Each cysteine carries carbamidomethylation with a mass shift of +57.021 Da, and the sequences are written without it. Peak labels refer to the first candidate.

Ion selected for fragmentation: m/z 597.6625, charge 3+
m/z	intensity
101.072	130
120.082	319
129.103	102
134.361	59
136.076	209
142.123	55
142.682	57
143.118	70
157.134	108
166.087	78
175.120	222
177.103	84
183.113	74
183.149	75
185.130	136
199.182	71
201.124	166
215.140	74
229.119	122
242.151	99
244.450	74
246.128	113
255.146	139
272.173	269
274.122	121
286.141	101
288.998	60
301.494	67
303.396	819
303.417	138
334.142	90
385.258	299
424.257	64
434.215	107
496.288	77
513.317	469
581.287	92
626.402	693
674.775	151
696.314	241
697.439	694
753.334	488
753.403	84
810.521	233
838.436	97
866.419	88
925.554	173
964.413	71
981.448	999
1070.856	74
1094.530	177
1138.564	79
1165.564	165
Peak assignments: {"175.120": "y1 +R", "272.173": "y2 +P", "385.258": "y3 +L", "513.317": "y4 +Q", "626.402": "y5 +L", "697.439": "y6 +A", "810.521": "y7 +L", "925.554": "y8 +D", "434.215": "b3 +RYN", "581.287": "b4 +F", "696.314": "b5 +D", "753.334": "b6 +G", "866.419": "b7 +L", "981.448": "b8 +D", "1094.530": "b9 +L", "1165.564": "b10 +A", "255.146": "y2-NH3", "496.288": "y4-NH3", "964.413": "b8-NH3", "157.134": "int. LA-CO", "185.130": "int. LA", "201.124": "int. LD-CO", "229.119": "int. LD", "242.151": "int. LQ", "286.141": "int. DGL", "101.072": "Q immonium", "120.082": "F immonium", "136.076": "Y immonium"}
Candidate peptides:
1) RYNFDGLDLALQLPR (probable, 90%)
Modifications: none | Formula: C81H127N23O23 | Theoretical neutral mass: 1789.9475 Da | Explained intensity: 71% | Bond coverage: 12 of 14 | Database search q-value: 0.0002 | Protein's organism: Drosophila melanogaster | Observed mass: 1789.966 Da

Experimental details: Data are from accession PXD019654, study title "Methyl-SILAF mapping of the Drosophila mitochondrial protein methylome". The sample was prepared from Drosophila melanogaster. The peptides come from proteins digested with trypsin. Fragmentation used: HCD.